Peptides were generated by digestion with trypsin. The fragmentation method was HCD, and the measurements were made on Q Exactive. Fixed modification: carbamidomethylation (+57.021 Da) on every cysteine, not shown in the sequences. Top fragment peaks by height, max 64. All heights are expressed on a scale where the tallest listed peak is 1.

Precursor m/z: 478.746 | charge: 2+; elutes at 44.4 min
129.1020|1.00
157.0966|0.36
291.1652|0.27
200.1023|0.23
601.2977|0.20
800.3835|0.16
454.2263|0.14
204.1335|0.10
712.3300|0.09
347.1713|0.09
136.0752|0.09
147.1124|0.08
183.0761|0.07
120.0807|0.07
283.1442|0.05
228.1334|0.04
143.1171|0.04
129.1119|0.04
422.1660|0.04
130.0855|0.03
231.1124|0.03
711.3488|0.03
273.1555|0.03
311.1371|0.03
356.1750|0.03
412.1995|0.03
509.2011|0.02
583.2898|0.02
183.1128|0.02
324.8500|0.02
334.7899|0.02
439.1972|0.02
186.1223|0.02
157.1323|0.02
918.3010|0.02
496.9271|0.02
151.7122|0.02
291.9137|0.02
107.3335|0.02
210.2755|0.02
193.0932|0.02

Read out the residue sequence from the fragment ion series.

The precursor, m/z 478.746 with charge state 2+, has neutral mass 955.477 Da.

The y-ion series, read from the C-terminus, with a start of 19.018 (water plus a proton):
y1 147.1124: +128.0946 = K
y2 204.1335: +57.0211 = G
y3 291.1652: +87.0317 = S
y4 454.2263: +163.0611 = Y
y5 601.2977: +147.0714 = F
y7 800.3835: +199.0858 = tentatively A + Q, order unknown
End of the y ladder to MH+: 156.10 = tentatively R, or G + V, order unknown

b ladder, read from the N-terminal end, beginning with a proton (1.007):
b 157.0966: +156.0893 = tentatively R, or G + V, order unknown
b 228.1334: +71.0368 = A

The complement of y 601.2977 lies 128.06 from b 228.1334: Q

Reading, N- to C-terminus: <gap 156.0893>AQFYSGK (unresolved stretches are given as masses).

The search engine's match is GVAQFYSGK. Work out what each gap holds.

- GV: calculated 156.090, observed 156.0893
Total: 955.476 Da calculated, 955.477 Da from the precursor.

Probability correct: 0.99
Peak identities:
imm F 120.0807
a2+ 129.1020
y1-NH3+ 130.0855
imm Y 136.0752
y1+ 147.1124
b2+ 157.0966
y2-H2O+ 186.1223
int(AQ) 200.1023
y2+ 204.1335
b3+ 228.1334
y3-H2O+ 273.1555
int(FY-CO) 283.1442
y3+ 291.1652
int(FY) 311.1371
int(AQF) 347.1713
y6-H2O++ 356.1750
int(QFY) 439.1972
y4+ 454.2263
y5-H2O+ 583.2898
y5+ 601.2977
y6-H2O+ 711.3488
y6-NH3+ 712.3300
y7+ 800.3835